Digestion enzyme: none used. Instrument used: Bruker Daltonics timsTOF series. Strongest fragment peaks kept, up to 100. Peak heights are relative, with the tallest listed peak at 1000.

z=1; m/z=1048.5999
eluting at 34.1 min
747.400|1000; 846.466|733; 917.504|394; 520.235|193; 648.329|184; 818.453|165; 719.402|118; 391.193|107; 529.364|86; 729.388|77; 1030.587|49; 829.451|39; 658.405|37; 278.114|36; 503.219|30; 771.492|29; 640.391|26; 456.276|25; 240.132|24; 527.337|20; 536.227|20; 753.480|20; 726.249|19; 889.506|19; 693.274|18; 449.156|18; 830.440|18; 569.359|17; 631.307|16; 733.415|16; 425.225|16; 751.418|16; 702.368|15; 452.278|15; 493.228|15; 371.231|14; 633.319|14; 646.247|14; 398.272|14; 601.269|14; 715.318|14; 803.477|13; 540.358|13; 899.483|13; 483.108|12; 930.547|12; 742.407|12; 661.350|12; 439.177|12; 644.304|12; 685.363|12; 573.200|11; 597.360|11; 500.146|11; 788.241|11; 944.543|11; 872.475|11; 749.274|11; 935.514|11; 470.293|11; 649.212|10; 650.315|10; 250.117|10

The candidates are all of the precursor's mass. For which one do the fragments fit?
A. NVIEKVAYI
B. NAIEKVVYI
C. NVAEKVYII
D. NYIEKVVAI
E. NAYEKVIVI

Candidate D, NYIEKVVAI. Totals of matched b and y ions: 1 for A, 1 for B, 1 for C, 10 for D and 2 for E.

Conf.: secure
Identified fragments: 250.117 -> a2, 278.114 -> b2, 371.231 -> int(IEK), 391.193 -> b3, 398.272 -> int(KVVA), 456.276 -> int(EKVV), 470.293 -> int(IEKV), 503.219 -> b4-NH3, 520.235 -> b4, 529.364 -> y5, 631.307 -> b5-NH3, 640.391 -> y6-H2O, 648.329 -> b5, 658.405 -> y6, 719.402 -> a6, 729.388 -> b6-H2O, 747.400 -> b6, 753.480 -> y7-H2O, 771.492 -> y7, 829.451 -> b7-NH3, 846.466 -> b7, 889.506 -> a8, 899.483 -> b8-H2O, 917.504 -> b8, 1030.587 -> prec-H2O